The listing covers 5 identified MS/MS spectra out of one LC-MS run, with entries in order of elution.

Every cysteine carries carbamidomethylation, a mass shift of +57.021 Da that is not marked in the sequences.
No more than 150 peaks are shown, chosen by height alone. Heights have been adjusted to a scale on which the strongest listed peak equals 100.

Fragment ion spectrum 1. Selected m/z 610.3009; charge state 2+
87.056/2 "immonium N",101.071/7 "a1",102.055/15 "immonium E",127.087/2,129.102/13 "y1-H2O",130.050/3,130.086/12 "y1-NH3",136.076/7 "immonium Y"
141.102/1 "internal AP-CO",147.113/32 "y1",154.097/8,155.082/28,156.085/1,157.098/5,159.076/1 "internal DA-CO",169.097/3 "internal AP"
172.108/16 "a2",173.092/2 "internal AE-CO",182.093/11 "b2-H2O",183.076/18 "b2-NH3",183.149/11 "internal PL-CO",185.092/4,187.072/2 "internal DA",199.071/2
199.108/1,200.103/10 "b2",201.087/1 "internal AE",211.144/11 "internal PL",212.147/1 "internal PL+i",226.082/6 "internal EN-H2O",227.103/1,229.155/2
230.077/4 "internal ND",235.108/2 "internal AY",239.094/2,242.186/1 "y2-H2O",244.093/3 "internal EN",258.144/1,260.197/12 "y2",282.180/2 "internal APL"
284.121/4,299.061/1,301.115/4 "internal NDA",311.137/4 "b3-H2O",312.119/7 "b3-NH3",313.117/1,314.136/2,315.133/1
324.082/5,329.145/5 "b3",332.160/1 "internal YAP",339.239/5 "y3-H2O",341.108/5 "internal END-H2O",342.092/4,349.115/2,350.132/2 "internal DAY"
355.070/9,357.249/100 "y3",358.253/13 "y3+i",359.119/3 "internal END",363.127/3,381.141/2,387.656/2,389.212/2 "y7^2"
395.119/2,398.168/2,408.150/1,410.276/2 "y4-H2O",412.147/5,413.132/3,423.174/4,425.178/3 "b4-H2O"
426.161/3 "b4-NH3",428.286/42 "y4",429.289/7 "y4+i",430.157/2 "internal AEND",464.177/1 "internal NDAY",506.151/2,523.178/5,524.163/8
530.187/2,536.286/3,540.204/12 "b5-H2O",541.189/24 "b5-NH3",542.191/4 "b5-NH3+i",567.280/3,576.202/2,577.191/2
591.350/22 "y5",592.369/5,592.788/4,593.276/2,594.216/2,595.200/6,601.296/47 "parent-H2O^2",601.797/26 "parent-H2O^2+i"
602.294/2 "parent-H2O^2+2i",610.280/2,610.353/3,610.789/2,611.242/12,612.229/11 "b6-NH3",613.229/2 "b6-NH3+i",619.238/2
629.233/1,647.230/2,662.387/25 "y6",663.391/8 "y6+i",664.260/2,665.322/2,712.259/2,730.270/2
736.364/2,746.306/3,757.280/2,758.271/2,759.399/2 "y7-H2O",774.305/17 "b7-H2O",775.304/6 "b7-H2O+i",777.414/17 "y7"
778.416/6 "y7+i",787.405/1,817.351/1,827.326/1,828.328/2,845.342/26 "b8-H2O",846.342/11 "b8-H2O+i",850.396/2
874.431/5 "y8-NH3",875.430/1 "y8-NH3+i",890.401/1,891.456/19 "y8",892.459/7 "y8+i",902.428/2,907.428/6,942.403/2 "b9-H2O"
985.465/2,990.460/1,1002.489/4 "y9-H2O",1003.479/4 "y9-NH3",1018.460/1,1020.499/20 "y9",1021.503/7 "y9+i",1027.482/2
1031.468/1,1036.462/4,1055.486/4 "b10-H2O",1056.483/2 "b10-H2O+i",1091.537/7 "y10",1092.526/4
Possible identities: {"QAENDAYAPLK": "secure"}
PTMs: none
Molecular formula: C53H82N14O19
Monoisotopic mass: 1218.5881 Da
Backbone bonds with an ion: 10 of 10
Organism: Segatella baroniae

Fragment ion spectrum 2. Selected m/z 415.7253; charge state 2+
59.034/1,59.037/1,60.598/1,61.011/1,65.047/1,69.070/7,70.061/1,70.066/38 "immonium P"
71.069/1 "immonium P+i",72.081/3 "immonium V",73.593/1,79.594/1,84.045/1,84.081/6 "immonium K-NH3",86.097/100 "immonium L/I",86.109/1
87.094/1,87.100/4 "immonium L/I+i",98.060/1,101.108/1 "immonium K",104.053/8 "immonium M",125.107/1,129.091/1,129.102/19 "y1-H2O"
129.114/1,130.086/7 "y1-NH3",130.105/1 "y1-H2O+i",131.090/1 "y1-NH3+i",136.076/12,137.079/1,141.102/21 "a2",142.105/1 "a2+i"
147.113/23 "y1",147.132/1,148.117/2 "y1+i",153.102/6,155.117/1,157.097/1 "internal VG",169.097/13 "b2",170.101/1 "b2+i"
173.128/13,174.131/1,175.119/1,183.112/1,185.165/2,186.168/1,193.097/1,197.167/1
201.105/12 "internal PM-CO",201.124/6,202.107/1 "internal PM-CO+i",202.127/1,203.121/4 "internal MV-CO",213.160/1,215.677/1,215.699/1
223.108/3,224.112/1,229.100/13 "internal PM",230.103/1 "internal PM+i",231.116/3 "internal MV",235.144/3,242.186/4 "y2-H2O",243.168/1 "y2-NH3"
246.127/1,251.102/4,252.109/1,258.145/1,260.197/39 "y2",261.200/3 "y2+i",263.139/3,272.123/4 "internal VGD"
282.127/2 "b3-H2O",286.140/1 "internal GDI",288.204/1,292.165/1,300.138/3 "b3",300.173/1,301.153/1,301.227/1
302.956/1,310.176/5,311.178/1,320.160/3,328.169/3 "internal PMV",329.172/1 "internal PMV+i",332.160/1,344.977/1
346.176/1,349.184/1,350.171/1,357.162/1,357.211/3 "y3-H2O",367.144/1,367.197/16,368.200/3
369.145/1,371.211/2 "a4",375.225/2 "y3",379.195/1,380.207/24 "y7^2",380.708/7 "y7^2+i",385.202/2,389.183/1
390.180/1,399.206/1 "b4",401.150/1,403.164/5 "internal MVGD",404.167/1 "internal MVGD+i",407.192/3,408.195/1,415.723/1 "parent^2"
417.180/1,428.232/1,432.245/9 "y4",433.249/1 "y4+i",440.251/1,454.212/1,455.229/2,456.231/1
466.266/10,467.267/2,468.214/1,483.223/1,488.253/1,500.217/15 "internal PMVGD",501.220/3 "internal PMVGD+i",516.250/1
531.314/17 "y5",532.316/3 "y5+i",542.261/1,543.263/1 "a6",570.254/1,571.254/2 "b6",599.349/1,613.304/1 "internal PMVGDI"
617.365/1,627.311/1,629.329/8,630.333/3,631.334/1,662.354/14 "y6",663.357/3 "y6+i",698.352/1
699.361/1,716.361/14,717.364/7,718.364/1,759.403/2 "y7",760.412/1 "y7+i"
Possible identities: {"APMVGDIK": "secure"}
PTMs: none
Molecular formula: C36H63N9O11S
Monoisotopic mass: 829.4368 Da
Backbone bonds with an ion: 7 of 7
Organism: Segatella baroniae

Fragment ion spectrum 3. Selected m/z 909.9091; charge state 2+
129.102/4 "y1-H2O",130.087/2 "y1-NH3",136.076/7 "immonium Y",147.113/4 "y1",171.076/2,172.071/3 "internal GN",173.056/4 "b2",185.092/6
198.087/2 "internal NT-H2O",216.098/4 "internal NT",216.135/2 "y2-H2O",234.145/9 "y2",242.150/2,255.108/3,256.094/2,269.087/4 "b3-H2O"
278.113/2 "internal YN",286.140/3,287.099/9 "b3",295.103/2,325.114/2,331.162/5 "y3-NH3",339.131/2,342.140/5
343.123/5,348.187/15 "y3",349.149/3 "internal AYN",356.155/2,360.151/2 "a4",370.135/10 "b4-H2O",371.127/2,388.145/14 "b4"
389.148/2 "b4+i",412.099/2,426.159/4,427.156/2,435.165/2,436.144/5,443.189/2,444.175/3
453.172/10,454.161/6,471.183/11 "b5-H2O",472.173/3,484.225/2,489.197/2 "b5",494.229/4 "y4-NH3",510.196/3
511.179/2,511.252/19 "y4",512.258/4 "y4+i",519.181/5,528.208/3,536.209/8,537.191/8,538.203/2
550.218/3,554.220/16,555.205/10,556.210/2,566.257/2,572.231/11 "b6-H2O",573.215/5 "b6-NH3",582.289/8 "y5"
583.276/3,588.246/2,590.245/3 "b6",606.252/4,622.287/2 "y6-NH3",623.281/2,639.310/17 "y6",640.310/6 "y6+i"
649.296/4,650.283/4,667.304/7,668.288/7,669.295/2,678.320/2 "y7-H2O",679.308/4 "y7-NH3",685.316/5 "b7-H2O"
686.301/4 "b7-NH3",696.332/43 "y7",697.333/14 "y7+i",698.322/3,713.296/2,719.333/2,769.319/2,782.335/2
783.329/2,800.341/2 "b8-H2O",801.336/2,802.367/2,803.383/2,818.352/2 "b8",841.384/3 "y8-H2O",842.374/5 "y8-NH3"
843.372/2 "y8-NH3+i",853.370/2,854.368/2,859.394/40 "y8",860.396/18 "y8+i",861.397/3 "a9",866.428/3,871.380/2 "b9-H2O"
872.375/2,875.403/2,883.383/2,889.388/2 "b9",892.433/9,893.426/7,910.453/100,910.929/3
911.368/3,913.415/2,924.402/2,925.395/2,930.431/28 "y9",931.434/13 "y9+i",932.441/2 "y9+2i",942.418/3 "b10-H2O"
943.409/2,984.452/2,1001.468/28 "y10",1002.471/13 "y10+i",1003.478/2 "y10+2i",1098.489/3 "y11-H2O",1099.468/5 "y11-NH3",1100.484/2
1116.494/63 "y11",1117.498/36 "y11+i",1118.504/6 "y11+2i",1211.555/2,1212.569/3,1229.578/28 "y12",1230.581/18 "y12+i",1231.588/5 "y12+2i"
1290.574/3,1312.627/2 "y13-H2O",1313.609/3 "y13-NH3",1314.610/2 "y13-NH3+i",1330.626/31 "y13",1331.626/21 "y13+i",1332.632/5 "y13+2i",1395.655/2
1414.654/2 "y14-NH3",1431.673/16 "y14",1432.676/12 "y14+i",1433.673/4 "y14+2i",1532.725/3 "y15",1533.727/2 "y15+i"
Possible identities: {"DGNTTTIDAAYGGAYNSK": "secure"}
PTMs: none
Molecular formula: C76H115N21O31
Monoisotopic mass: 1817.8068 Da
Backbone bonds with an ion: 16 of 17
Organism: Segatella baroniae

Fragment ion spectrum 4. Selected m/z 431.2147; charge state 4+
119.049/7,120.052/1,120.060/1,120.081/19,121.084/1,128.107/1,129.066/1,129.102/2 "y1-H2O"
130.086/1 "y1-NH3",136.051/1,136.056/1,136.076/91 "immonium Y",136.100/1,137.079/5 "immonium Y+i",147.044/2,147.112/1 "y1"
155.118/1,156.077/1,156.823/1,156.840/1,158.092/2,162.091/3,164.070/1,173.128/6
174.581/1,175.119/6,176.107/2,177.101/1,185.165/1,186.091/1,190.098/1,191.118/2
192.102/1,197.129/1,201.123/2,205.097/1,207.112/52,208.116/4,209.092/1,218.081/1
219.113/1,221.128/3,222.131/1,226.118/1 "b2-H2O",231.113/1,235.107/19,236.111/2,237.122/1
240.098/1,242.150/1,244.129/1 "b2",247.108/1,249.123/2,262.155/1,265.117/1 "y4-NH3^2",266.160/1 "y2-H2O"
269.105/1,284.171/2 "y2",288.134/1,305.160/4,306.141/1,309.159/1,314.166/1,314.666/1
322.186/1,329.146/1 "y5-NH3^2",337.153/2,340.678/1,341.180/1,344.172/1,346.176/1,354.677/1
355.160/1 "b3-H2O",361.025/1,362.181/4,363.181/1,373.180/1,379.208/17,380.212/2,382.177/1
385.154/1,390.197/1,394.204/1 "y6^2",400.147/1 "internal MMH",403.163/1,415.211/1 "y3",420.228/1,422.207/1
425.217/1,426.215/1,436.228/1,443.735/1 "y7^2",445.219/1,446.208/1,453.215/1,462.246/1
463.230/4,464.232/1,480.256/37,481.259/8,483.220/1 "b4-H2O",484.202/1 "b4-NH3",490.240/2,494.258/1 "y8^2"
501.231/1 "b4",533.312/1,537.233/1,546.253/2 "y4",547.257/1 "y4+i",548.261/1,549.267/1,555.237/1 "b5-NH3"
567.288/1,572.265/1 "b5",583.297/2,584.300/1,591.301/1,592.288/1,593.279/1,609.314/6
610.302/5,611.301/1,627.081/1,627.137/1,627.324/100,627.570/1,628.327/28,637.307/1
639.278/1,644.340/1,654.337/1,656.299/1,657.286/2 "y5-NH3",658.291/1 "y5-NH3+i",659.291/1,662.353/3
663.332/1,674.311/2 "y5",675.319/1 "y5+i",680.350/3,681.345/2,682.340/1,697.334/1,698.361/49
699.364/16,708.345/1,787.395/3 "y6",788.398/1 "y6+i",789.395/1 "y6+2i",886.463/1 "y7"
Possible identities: {"DKEQAYTVIQMMHK": "probable"}
PTMs: none
Molecular formula: C74H120N20O23S2
Monoisotopic mass: 1720.8277 Da
Backbone bonds with an ion: 11 of 13
Organism: Segatella baroniae

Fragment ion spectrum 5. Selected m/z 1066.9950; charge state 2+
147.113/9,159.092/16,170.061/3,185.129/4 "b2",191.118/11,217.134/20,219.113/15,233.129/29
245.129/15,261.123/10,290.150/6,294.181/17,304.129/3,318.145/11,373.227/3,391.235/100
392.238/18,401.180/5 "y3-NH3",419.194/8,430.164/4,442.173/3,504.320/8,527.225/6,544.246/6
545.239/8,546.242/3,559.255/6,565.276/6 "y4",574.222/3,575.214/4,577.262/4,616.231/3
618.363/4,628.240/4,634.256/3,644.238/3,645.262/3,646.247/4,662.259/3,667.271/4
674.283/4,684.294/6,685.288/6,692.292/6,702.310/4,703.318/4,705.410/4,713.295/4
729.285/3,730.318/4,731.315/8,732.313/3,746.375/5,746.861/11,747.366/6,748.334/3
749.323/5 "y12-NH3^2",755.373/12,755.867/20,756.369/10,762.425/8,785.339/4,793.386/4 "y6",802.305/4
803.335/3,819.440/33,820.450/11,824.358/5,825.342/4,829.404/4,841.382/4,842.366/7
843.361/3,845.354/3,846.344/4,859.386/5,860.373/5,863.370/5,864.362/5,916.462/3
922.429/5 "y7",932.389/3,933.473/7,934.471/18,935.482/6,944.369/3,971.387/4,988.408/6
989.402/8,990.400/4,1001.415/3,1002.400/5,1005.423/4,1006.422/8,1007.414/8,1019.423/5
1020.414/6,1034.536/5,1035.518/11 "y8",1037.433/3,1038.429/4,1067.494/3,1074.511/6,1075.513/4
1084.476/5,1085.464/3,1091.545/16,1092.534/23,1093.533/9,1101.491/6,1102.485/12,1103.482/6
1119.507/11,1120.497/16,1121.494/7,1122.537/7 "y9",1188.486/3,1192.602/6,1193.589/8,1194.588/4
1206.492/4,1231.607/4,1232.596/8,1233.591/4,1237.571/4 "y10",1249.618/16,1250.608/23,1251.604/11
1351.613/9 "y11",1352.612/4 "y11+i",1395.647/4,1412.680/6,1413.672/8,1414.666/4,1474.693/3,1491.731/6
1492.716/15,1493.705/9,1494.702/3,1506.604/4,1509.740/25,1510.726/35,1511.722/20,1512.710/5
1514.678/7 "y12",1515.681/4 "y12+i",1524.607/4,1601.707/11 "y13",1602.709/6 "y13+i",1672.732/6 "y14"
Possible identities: {"LAEFASYNDSLEEVFENR": "probable"}
PTMs: none
Molecular formula: C94H137N23O34
Monoisotopic mass: 2131.9698 Da
Backbone bonds with an ion: 11 of 17
Organism: Segatella baroniae
Further peaks fit a co-eluting peptide: FAANGTWDSSWGSSSFPYGTGTNGGSNIPFK (3+), giving y1 147.113, b2 219.113, b3 290.150, y2 294.181, y3 391.235, y4 504.320, y5 618.363, y8 819.440, b8 863.370, b10 1037.433, y11 1091.545, y12 1192.602, y13 1249.618, y14 1412.680, y15 1509.740

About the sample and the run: The sample under study is from Segatella baroniae B14. Experimental condition: strain: B14; material: cells; medium: M2-B. Proteolysis: trypsin. Fragmentation: HCD; instrument: Q Exactive HF.